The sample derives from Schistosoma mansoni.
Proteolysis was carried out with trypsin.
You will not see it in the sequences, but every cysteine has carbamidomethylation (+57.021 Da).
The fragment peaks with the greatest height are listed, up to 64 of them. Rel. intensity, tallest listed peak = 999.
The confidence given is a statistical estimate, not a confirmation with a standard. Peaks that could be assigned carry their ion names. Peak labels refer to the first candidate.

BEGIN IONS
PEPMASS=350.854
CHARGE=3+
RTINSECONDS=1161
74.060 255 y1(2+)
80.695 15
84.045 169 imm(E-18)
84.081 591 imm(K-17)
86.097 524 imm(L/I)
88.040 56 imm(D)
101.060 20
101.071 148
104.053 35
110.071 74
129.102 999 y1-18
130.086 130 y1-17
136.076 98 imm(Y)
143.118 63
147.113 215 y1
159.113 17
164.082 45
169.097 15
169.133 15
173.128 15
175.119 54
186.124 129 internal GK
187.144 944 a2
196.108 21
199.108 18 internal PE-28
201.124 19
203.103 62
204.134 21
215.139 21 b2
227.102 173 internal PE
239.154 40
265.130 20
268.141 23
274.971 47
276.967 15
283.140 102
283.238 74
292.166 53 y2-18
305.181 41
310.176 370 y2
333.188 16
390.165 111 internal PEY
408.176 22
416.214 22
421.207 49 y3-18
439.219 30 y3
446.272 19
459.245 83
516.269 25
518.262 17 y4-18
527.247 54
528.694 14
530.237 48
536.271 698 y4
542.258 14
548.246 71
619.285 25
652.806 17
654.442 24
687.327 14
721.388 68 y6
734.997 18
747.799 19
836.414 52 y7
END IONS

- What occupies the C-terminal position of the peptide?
  Lysine, i.e. K.

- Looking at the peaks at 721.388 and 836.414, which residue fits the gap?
  Gap of 115.026 observed, consistent with residue mass 115.027 for aspartate (D).

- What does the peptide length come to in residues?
  It contains 9 residues.

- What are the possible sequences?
  1) TIDGKPEYK | 99%